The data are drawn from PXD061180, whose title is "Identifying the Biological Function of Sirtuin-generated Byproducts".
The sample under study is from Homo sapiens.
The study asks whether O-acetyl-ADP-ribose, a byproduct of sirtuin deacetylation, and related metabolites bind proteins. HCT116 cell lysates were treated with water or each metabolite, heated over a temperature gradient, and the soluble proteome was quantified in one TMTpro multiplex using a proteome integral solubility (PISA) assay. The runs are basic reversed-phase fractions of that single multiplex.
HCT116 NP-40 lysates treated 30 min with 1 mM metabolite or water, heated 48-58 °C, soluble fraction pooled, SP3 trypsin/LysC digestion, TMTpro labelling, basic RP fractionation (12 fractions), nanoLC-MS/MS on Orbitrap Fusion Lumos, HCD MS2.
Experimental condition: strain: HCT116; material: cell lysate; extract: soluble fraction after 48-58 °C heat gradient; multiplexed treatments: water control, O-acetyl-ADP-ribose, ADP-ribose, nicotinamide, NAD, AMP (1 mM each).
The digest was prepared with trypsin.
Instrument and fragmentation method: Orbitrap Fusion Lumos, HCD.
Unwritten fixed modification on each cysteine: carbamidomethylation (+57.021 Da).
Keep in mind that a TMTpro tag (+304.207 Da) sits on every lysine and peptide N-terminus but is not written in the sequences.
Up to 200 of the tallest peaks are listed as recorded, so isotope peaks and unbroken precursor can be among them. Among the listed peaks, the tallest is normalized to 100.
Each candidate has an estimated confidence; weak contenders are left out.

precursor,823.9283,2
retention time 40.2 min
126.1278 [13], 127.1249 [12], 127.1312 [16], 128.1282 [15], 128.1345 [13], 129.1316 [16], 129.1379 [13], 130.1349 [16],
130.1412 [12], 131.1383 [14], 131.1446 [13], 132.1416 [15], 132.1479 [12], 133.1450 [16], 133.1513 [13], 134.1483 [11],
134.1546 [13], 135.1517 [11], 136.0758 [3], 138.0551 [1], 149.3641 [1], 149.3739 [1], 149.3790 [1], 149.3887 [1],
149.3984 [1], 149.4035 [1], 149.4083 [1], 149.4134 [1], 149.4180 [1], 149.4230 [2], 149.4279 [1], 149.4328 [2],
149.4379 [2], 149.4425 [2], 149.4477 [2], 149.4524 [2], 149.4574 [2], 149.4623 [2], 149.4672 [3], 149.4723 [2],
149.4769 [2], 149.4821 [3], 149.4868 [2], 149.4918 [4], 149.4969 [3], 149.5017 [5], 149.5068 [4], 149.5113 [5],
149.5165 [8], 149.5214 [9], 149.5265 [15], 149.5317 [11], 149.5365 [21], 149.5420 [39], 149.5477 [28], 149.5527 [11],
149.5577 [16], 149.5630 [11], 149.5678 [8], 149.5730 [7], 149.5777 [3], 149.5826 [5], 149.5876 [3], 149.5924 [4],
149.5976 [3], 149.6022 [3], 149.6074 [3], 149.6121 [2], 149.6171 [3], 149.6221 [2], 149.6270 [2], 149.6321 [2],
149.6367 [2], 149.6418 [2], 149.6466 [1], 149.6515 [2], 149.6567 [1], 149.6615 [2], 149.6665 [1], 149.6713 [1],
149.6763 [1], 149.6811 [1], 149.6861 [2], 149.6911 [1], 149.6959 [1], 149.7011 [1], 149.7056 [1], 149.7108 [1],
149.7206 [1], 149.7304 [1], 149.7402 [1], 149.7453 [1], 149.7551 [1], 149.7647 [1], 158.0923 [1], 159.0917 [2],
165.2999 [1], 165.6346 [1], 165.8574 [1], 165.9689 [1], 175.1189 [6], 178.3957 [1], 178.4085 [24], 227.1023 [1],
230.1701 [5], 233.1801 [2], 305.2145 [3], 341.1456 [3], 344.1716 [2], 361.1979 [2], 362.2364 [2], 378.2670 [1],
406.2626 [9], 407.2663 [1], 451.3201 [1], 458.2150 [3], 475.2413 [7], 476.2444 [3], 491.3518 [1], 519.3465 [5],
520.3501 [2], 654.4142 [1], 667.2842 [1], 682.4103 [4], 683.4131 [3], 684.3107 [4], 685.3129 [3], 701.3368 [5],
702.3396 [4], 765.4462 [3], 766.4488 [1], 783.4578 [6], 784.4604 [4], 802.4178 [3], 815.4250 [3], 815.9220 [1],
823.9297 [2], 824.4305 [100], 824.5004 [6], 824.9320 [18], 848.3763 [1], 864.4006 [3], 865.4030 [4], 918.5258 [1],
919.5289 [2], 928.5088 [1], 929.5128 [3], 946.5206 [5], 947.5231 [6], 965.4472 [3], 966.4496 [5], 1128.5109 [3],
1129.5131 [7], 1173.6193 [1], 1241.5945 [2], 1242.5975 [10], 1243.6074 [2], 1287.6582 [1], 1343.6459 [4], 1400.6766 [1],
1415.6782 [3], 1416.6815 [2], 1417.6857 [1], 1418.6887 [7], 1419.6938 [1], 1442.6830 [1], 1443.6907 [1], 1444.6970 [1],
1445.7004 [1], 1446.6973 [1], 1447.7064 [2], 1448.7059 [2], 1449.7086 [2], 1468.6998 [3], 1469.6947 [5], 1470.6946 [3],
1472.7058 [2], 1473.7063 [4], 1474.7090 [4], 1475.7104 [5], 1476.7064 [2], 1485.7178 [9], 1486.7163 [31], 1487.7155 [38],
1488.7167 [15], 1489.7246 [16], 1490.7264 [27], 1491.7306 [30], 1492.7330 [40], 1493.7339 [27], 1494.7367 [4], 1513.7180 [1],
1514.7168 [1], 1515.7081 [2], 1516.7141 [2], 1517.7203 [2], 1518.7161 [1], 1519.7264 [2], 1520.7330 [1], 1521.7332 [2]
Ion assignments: 175.12 y1, 361.20 y2, 475.24 y3, 701.34 y5, 864.40 y6, 965.45 y7, 1128.51 y8, 1241.59 y9, 406.26 b1, 519.35 b2, 682.41 b3, 783.46 b4, 946.52 b5, 158.09 y1-NH3, 344.17 y2-NH3, 458.22 y3-NH3, 684.31 y5-NH3, 765.45 b4-H2O, 928.51 b5-H2O, 378.27 a1, 491.35 a2, 654.41 a3, 918.53 a5, 823.93 precursor++, 136.08 imm. Y, 159.09 imm. W, 305.21 tag ion, 126.13 reporter, 127.12 reporter, 127.13 reporter, 128.13 reporter, 128.13 reporter, 129.13 reporter, 129.14 reporter, 130.13 reporter, 130.14 reporter, 131.14 reporter, 131.14 reporter, 132.14 reporter, 132.15 reporter, 133.15 reporter, 133.15 reporter, 134.15 reporter, 134.15 reporter, 135.15 reporter, 407.27 b1 isotope, 476.24 y3 isotope, 520.35 b2 isotope, 683.41 b3 isotope, 685.31 y5-NH3 isotope, 702.34 y5 isotope, 766.45 b4-H2O isotope, 784.46 b4 isotope, 947.52 b5 isotope
Peptide: TLYTYPENWR (fairly high)
Modified residues: only the fixed ones
Elemental formula: C71[13C]7H112N16[15N]2O21
Calculated mass: 1645.8425 Da
Matched intensity: 30%
Bonds covered: 8 of 9
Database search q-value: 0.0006
Source protein: Elongation factor 1-gamma (EEF1G, P26641)
Taxon: Homo sapiens